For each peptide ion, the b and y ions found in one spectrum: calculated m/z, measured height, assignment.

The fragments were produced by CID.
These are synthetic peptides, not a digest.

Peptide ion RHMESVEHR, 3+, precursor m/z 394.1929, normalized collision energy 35
(147.587 109) "b2(2+)"
(156.593 202) "y2(2+)"
(175.119 401) "y1"
(213.108 102) "b3(2+)"
(221.114 101) "y3(2+)"
(270.648 219) "y4(2+)"
(277.629 917) "b4(2+)"
(294.167 530) "b2"
(312.178 998) "y2"
(314.164 405) "y5(2+)"
(321.145 624) "b5(2+)"
(370.679 324) "b6(2+)"
(378.685 558) "y6(2+)"
(425.208 214) "b3"
(435.200 437) "b7(2+)"
(441.220 1000) "y3"
(444.206 380) "y7(2+)"
(503.730 341) "b8(2+)"
(512.735 188) "y8(2+)"
(540.289 274) "y4"
(554.250 333) "b4"
(627.321 606) "y5"
(641.282 399) "b5"
(740.351 103) "b6"
(756.363 70) "y6"
(869.393 101) "b7"
(887.404 15) "y7"

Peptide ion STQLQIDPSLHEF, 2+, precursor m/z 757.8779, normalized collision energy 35
(295.129 9) "y2"
(317.146 70) "b3"
(365.182 4) "y6(2+)"
(422.695 16) "y7(2+)"
(430.230 177) "b4"
(432.188 110) "y3"
(479.237 25) "y8(2+)"
(543.267 23) "y9(2+)"
(545.272 36) "y4"
(558.288 194) "b5"
(599.809 26) "y10(2+)"
(632.304 134) "y5"
(663.838 152) "y11(2+)"
(671.372 409) "b6"
(675.338 671) "b12(2+)"
(714.362 113) "y12(2+)"
(729.357 1000) "y6"
(786.399 355) "b7"
(844.384 875) "y7"
(883.452 25) "b8"
(957.468 573) "y8"
(970.484 28) "b9"
(1083.568 101) "b10"
(1085.526 296) "y9"
(1198.610 147) "y10"
(1220.627 26) "b11"
(1326.669 5) "y11"
(1349.670 4) "b12"

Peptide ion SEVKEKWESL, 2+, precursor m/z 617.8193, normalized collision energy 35
(217.082 235) "b2"
(219.134 94) "y2"
(287.148 4) "b5(2+)"
(316.150 178) "b3"
(348.177 20) "y3"
(351.195 7) "b6(2+)"
(396.200 2) "y6(2+)"
(444.235 149) "b7(2+)"
(444.245 149) "b4"
(460.248 136) "y7(2+)"
(508.756 161) "b8(2+)"
(509.782 1000) "y8(2+)"
(534.256 102) "y4"
(552.272 273) "b9(2+)"
(573.288 209) "b5"
(574.303 64) "y9(2+)"
(662.351 190) "y5"
(701.383 199) "b6"
(791.393 406) "y6"
(887.462 233) "b7"
(919.488 328) "y7"
(1016.505 200) "b8"
(1018.557 154) "y8"
(1103.537 12) "b9"
(1147.599 1) "y9"

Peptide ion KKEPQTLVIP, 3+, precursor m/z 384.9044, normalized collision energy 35
(116.071 50) "y1"
(129.102 9) "b2(2+)"
(229.155 9) "y2"
(242.150 4) "b4(2+)"
(257.197 3) "b2"
(306.179 4) "b5(2+)"
(328.223 61) "y3"
(386.240 1) "b3"
(413.245 8) "b7(2+)"
(441.307 1) "y4"
(462.779 31) "b8(2+)"
(483.293 2) "b4"
(519.321 1000) "b9(2+)"
(542.355 2) "y5"
(611.351 1) "b5"
(670.413 1) "y6"
(712.399 1) "b6"
(767.466 1) "y7"
(825.483 1) "b7"
(924.551 1) "b8"

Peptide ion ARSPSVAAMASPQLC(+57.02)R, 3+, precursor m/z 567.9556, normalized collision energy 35
(168.078 2) "y2(2+)"
(175.119 38) "y1"
(228.146 6) "b2"
(250.135 3) "b5(2+)"
(315.178 4) "b3"
(335.150 144) "y2"
(335.188 144) "b7(2+)"
(337.176 237) "y5(2+)"
(370.706 208) "b8(2+)"
(380.692 119) "y6(2+)"
(412.230 4) "b4"
(416.211 74) "y7(2+)"
(436.226 564) "b9(2+)"
(448.234 61) "y3"
(471.745 1000) "b10(2+)"
(481.731 69) "y8(2+)"
(499.262 32) "b5"
(515.261 963) "b11(2+)"
(517.250 47) "y9(2+)"
(552.768 84) "y10(2+)"
(563.787 2) "b12(2+)"
(576.292 47) "y4"
(598.331 34) "b6"
(602.302 19) "y11(2+)"
(627.817 44) "b13(2+)"
(669.368 58) "b7"
(673.345 752) "y5"
(684.359 157) "b14(2+)"
(740.405 221) "b8"
(760.377 665) "y6"
(764.374 152) "b15(2+)"
(831.414 218) "y7"
(871.445 87) "b9"
(942.483 51) "b10"
(962.455 28) "y8"
(1029.515 60) "b11"
(1033.492 4) "y9"
(1126.567 2) "b12"

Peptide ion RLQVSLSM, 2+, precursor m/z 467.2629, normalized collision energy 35
(150.058 177) "y1"
(237.090 569) "y2"
(249.163 7) "b4(2+)"
(270.192 20) "b2"
(349.221 28) "b6(2+)"
(350.174 91) "y3"
(392.737 442) "b7(2+)"
(398.251 108) "b3"
(437.206 209) "y4"
(497.319 292) "b4"
(536.275 97) "y5"
(584.352 144) "b5"
(664.333 19) "y6"
(697.436 1000) "b6"
(777.417 3) "y7"
(784.468 612) "b7"